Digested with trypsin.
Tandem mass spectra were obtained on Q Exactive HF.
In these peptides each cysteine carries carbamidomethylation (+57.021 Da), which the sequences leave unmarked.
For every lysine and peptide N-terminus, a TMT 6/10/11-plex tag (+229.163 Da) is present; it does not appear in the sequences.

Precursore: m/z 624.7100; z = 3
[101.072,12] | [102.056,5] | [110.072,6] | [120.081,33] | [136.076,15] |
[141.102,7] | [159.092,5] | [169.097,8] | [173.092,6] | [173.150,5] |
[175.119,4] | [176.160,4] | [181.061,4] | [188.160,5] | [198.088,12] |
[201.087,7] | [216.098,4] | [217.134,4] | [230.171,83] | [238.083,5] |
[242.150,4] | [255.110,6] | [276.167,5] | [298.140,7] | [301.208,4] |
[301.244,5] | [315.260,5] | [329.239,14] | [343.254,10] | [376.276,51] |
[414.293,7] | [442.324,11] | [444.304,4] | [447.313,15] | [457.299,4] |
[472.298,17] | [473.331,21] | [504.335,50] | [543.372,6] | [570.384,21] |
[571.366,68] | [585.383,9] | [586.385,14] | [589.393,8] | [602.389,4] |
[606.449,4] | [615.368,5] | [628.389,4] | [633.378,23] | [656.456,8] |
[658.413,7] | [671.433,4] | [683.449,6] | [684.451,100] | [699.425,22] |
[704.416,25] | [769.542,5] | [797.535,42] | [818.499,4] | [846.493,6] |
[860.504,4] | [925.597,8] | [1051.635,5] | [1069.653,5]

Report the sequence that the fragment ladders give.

At charge 3+, a precursor m/z of 624.7100 gives a neutral mass of 1871.108 Da.

y ions, from the C-terminus, starting at water plus a proton (19.018):
y1 376.276: +357.258 = K(+229.16)
y2 447.313: +71.037 = A
y3 504.335: +57.022 = G
y4 633.378: +129.043 = E
y5 704.416: +71.038 = A
y ion 860.504: +156.088 = a gap, perhaps R, or G + V
The whole peptide (MH+) lies 1011.61 above the last y ion, matching residues left unassigned

Stepping through the b ions from the N-terminus, beginning from a proton (1.007):
b1 329.239: +328.232 = V with the terminal +229.16
b2 442.324: +113.085 = L/I
b3 571.366: +129.042 = E
b4 684.451: +113.085 = L/I
b5 797.535: +113.084 = L/I
b6 925.597: +128.062 = Q
b8 1069.653: +144.056 = a gap, perhaps G + S

From b 925.597, y 860.504 and the neutral mass: 87.02 = S
From b 1069.653, y 860.504 and the neutral mass: 57.03 = G
From b 1069.653, y 704.416 and the neutral mass: 99.05 = V

This spectrum was matched to VLELIQSGVAEGAK, which has a computed mass of 1871.113 Da. Caveat: nothing in these steps tells L from I.

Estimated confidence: 90%
What each peak is: 101.072 imm Q, 102.056 imm E, 173.092 int(AE-28), 198.088 int(QS-18), 201.087 int(AE), 216.098 int(QS), 230.171 intact tag, 242.150 int(IQ), 301.244 a1, 329.239 b1, 376.276 y1, 442.324 b2, 447.313 y2, 504.335 y3, 543.372 a3, 571.366 b3, 615.368 y4-18, 633.378 y4, 656.456 a4, 684.451 b4, 704.416 y5, 769.542 a5, 797.535 b5, 860.504 y7, 925.597 b6, 1051.635 b8-18, 1069.653 b8